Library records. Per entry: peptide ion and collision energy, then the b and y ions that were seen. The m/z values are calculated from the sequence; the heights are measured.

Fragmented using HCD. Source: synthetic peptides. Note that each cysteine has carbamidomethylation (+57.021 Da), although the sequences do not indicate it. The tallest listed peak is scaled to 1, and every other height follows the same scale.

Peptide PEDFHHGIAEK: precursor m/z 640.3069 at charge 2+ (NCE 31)
147.113 = 0.680 y1, 227.103 = 0.420 b2, 276.155 = 0.350 y2, 342.130 = 0.790 b3, 347.193 = 0.550 y3,
396.212 = 0.050 y7++, 410.672 = 0.220 b7++, 460.277 = 0.130 y4, 467.214 = 0.230 b8++, 469.746 = 0.190 y8++,
489.198 = 0.130 b4, 502.733 = 0.400 b9++, 517.298 = 0.580 y5, 527.259 = 0.530 y9++, 567.254 = 0.450 b10++,
591.781 = 0.430 y10++, 626.257 = 0.460 b5, 654.357 = 1.000 y6, 763.316 = 0.460 b6, 791.416 = 0.520 y7,
820.337 = 0.270 b7, 933.421 = 0.480 b8, 938.484 = 0.360 y8, 1004.458 = 0.430 b9, 1053.511 = 0.680 y9,
1133.501 = 0.300 b10, 1182.554 = 0.300 y10

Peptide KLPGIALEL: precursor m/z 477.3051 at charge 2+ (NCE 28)
132.102 = 0.791 y1, 242.186 = 0.267 b2, 261.145 = 0.244 y2, 290.694 = 0.093 b6++, 339.239 = 0.023 b3,
347.237 = 0.081 b7++, 374.229 = 0.047 y3, 396.261 = 0.023 b4, 411.758 = 0.081 b8++, 445.266 = 0.081 y4,
509.345 = 0.302 b5, 580.382 = 0.698 b6, 693.466 = 0.849 b7, 712.424 = 0.523 y7, 822.508 = 1.000 b8

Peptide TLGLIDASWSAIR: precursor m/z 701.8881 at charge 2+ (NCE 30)
175.119 = 0.080 y1, 215.139 = 0.300 b2, 272.160 = 0.620 b3, 288.203 = 0.030 y2, 359.240 = 0.030 y3,
385.245 = 0.200 b4, 446.272 = 0.090 y4, 498.329 = 0.030 b5, 509.769 = 0.010 y9++, 632.352 = 0.120 y5,
719.383 = 0.250 y6, 790.421 = 0.390 y7, 905.448 = 1.000 y8, 1018.532 = 0.810 y9, 1131.616 = 0.100 y10,
1188.637 = 0.720 y11

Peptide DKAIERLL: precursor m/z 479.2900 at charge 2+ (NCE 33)
132.102 = 0.110 y1, 244.129 = 0.320 b2, 245.186 = 0.040 y2, 279.150 = 0.030 b5++, 315.166 = 0.200 b3,
401.287 = 0.090 y3, 413.743 = 0.050 b7++, 421.777 = 0.260 y7++, 428.250 = 0.040 b4, 530.330 = 0.280 y4,
643.414 = 0.500 y5, 714.451 = 1.000 y6

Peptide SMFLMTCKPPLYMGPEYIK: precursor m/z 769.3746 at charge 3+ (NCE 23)
147.113 = 0.030 y1, 219.080 = 0.290 b2, 366.148 = 0.580 b3, 419.212 = 0.020 y7++, 423.260 = 0.020 y3,
479.232 = 0.290 b4, 500.744 = 0.030 y8++, 610.273 = 0.100 b5, 649.356 = 0.100 y5, 653.821 = 0.030 b11++,
654.339 = 0.200 y11++, 706.377 = 0.290 y6, 718.386 = 0.130 y12++, 735.353 = 0.130 b12++, 798.402 = 0.230 y13++,
837.417 = 0.200 y7, 848.925 = 0.840 y14++, 914.446 = 1.000 y15++, 970.988 = 0.570 y16++, 1000.481 = 0.180 y8,
1044.522 = 0.390 y17++, 1096.499 = 0.020 b9, 1210.618 = 0.020 y10, 1306.636 = 0.020 b11, 1307.670 = 0.210 y11

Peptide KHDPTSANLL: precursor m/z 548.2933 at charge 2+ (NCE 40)
132.102 = 0.290 y1, 245.186 = 0.310 y2, 266.161 = 0.340 b2, 290.148 = 0.030 b5++, 333.664 = 0.040 b6++,
369.182 = 0.130 b7++, 381.188 = 0.790 b3, 426.204 = 0.210 b8++, 482.746 = 0.030 b9++, 579.289 = 0.130 b5,
666.321 = 0.150 b6, 737.358 = 0.520 b7, 851.401 = 1.000 b8, 964.485 = 0.050 b9

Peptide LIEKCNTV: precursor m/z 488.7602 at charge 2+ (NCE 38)
118.086 = 0.894 y1, 219.134 = 0.439 y2, 227.175 = 1.000 b2, 356.218 = 0.258 b3, 493.208 = 0.333 y4,
621.302 = 0.742 y5, 750.345 = 0.651 y6, 863.429 = 0.303 y7

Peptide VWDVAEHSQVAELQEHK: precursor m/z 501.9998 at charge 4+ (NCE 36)
147.113 = 0.587 y1, 181.096 = 0.098 y4+++, 207.111 = 0.065 y3++, 284.172 = 1.000 y2, 286.155 = 0.424 b2,
327.682 = 0.196 y5++, 392.203 = 0.076 y6++, 401.182 = 0.207 b3, 413.214 = 0.326 y3, 427.722 = 0.087 y7++,
541.273 = 0.435 y4, 584.801 = 0.065 y10++, 653.331 = 0.652 y11++, 654.357 = 0.902 y5, 753.371 = 0.424 y13++,
783.400 = 0.652 y6, 802.905 = 0.228 y14++, 854.437 = 0.957 y7, 860.418 = 0.163 y15++, 953.505 = 0.315 y8,
1052.480 = 0.130 b9, 1081.564 = 0.130 y9, 1168.596 = 0.315 y10

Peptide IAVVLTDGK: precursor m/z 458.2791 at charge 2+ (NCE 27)
185.128 = 1.000 b2, 204.134 = 0.140 y2, 284.197 = 0.290 b3, 316.684 = 0.010 y6++, 319.161 = 0.090 y3,
366.219 = 0.080 y7++, 383.265 = 0.070 b4, 420.209 = 0.240 y4, 533.293 = 0.610 y5, 632.361 = 0.660 y6,
731.430 = 0.850 y7, 802.467 = 0.430 y8

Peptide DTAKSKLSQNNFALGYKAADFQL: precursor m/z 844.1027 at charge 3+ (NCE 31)
132.102 = 0.509 y1, 217.082 = 0.566 b2, 260.160 = 0.509 y2, 288.119 = 0.189 b3, 407.229 = 0.170 y3,
416.214 = 0.208 b4, 503.246 = 0.321 b5, 537.283 = 0.302 b10++, 593.293 = 0.113 y5, 594.304 = 0.566 b11++,
631.341 = 0.189 b6, 667.839 = 0.509 b12++, 703.357 = 0.698 b13++, 744.425 = 0.472 b7, 759.899 = 0.453 b14++,
788.410 = 0.245 b15++, 792.425 = 0.396 y7, 831.457 = 0.245 b8, 869.942 = 0.321 b16++, 955.488 = 0.434 y8,
959.516 = 0.151 b9, 1005.026 = 0.321 b19++, 1012.510 = 1.000 y9, 1014.531 = 0.226 y18++, 1062.540 = 0.528 b20++,
1073.559 = 0.132 b10, 1122.095 = 0.170 y20++, 1125.594 = 0.792 y10, 1136.074 = 0.472 b21++, 1187.601 = 0.151 b11,
1196.631 = 0.773 y11, 1200.103 = 0.189 b22++, 1343.699 = 0.264 y12

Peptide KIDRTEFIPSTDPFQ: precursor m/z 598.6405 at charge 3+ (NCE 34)
147.076 = 1.000 y1, 294.145 = 0.180 y2, 372.206 = 0.020 b6++, 391.198 = 0.230 y3, 445.740 = 0.100 b7++,
502.282 = 0.200 b8++, 506.225 = 0.020 y4, 513.314 = 0.020 b4, 550.809 = 0.060 b9++, 594.325 = 0.050 b10++,
644.848 = 0.020 b11++, 702.362 = 0.290 b12++, 743.405 = 0.060 b6, 750.888 = 0.060 b13++, 791.357 = 0.030 y7,
824.422 = 0.010 b14++, 890.473 = 0.180 b7, 1003.557 = 0.620 b8, 1100.610 = 0.010 b9, 1288.690 = 0.010 b11,
1403.717 = 0.080 b12